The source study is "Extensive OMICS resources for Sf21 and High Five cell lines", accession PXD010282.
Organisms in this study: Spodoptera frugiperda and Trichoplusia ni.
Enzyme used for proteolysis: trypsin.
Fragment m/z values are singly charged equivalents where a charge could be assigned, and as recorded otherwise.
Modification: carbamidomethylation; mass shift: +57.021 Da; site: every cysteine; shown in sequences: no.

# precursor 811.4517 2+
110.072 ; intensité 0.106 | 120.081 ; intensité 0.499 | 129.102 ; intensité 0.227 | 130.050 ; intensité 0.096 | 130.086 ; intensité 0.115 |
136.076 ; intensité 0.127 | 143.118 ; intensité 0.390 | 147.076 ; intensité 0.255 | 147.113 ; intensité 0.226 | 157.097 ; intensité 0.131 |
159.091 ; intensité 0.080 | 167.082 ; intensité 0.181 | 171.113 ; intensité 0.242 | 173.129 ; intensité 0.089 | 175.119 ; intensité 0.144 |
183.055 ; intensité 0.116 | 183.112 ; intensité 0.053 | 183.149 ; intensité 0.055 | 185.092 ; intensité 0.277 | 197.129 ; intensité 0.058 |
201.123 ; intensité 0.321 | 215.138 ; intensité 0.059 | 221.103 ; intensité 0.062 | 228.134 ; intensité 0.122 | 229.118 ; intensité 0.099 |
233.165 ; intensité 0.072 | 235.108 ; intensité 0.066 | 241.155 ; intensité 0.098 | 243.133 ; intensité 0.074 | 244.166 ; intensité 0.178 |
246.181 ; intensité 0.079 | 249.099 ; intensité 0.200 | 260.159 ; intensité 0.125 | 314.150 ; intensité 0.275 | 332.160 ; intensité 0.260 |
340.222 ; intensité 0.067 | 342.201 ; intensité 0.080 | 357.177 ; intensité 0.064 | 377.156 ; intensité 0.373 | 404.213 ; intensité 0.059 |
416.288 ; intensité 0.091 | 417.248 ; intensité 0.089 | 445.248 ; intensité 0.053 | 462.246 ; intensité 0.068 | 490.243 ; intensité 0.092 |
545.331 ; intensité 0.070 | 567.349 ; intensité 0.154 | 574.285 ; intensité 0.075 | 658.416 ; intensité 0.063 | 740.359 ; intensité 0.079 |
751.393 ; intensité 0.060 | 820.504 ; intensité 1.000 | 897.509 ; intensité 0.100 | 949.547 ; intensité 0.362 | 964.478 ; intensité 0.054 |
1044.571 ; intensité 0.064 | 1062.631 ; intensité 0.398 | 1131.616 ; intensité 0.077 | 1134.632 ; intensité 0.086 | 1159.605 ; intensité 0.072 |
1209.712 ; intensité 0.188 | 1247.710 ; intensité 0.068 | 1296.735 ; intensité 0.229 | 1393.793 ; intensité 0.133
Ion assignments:
147.076,y(1) +Q
260.159,y(2) +I
567.349,y(5) +PPL
820.504,y(7) +PR
949.547,y(8) +E
1062.631,y(9) +I
1296.735,y(11) +SF
1393.793,y(12) +P
229.118,b(2) +DI
130.050,y(1)-17
243.133,y(2)-17
201.123,a(2)
314.150,int PSF-18
332.160,int PSF
574.285,int PSFIE
120.081,imm. F
Match: DIPSFIEPRPPLIQ 0.99
Modified residues: none; Theoretical neutral mass: 1620.8875 Da; Explained intensity: 44%; Bond coverage: 8 of 13; Stretches of unproven order: D1-I2, S4-F5, P8-R9, P10-L12